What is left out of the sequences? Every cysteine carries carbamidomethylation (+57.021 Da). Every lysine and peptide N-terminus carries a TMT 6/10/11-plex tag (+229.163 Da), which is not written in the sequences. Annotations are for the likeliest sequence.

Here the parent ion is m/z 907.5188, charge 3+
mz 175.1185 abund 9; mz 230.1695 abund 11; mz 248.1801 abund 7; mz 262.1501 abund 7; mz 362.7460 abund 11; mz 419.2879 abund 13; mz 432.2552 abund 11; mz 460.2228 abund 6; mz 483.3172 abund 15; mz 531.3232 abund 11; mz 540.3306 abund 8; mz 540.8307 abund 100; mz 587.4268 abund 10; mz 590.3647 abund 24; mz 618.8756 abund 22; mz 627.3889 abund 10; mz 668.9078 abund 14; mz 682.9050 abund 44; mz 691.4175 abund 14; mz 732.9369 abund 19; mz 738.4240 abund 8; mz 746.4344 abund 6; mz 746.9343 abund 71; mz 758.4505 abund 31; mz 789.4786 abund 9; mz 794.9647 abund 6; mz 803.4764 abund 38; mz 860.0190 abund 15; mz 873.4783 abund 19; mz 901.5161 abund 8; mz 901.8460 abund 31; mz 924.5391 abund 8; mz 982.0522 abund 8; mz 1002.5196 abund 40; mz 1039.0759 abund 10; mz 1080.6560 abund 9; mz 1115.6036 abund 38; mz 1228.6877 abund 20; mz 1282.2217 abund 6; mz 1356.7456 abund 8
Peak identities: 175.1185 y1 | 230.1695 tag ion | 262.1501 y2 | 362.7460 b2²⁺ | 419.2879 b3²⁺ | 432.2552 y4 | 483.3172 b4²⁺ | 531.3232 y5 | 540.8307 b5²⁺ | 587.4268 b1 | 590.3647 b6²⁺ | 618.8756 b7²⁺ | 682.9050 b8²⁺ | 738.4240 b9-NH3²⁺ | 746.9343 b9²⁺ | 758.4505 y7 | 794.9647 b10-NH3²⁺ | 803.4764 b10²⁺ | 860.0190 b11²⁺ | 873.4783 y8 | 901.5161 prec-H2O³⁺ | 901.8460 prec-NH3³⁺ | 924.5391 b12²⁺ | 982.0522 b13²⁺ | 1002.5196 y9 | 1039.0759 b14²⁺ | 1080.6560 b5 | 1115.6036 y10 | 1228.6877 y11 | 1356.7456 y12
Putative peptide: KHLQDVGQQLIEDNIVAVSR
Certainty: near certain
Mods: only the fixed ones
Chemical formula: C113[13C]8H204N32[15N]2O36
Precursor error: -1.5 ppm
Share of listed intensity explained: 87%
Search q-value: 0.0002
Protein: 26S proteasome regulatory subunit rpn11-like protein (CTHT_0055580, G0SC18)
Location: 285-304
Protein's organism: Chaetomium thermophilum

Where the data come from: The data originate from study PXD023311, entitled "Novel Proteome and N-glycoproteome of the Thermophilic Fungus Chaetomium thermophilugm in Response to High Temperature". Taxonomy: Thermochaetoides thermophila. The sample: strain: CGMCC 3.17990; material: mycelium; medium: CCM medium; time: 3 days growth; temperature: 30, 50 and 55 °C mixed in one TMT set; fraction: 9. The digest was prepared with trypsin. Fragmentation: HCD; instrument: Q Exactive Plus.